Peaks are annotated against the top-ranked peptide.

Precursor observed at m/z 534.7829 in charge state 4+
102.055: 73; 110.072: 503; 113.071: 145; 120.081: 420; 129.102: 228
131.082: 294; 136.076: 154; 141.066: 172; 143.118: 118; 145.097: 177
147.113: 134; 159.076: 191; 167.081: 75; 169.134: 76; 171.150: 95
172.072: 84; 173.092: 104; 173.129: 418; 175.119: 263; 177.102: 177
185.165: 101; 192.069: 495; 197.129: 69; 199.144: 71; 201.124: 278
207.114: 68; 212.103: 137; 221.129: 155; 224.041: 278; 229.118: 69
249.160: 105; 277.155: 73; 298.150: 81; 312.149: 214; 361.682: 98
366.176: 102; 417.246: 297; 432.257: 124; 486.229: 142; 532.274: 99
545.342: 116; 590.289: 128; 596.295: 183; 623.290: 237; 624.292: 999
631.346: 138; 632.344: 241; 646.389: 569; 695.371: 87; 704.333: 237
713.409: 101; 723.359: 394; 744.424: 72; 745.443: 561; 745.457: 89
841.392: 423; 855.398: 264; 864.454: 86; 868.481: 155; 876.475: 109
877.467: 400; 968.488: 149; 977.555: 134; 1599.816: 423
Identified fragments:
| m/z | ion |
|---|---|
| 147.113 | y1+ +K |
| 432.257 | y3+ +ER |
| 545.342 | y4+ +L |
| 646.389 | y5+ +T |
| 745.457 | y6+ +V |
| 249.160 | y6+++ |
| 159.076 | b2+ +GT |
| 129.102 | y1-H2O+ |
| 141.066 | b2-H2O+ |
| 212.103 | b3-H2O+ |
| 131.082 | a2+ |
| 102.055 | E immonium |
| 110.072 | H immonium |
| 120.081 | F immonium |
Candidates:
  GTATFSFHKDEGIVTLERK	probable
Modifications: none
Precursor mass error: +0.6 ppm
Bond coverage: 6 of 18
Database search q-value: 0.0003
Organism: Bacillus subtilis
Residues whose order the peaks leave open: G1-T2, A3-I13, E17-R18

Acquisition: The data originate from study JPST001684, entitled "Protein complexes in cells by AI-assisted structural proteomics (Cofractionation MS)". The origin of the sample is Bacillus subtilis subsp. subtilis str. 168. The sample: strain: 168. Protein cleavage by trypsin. Analysis was carried out on Q Exactive.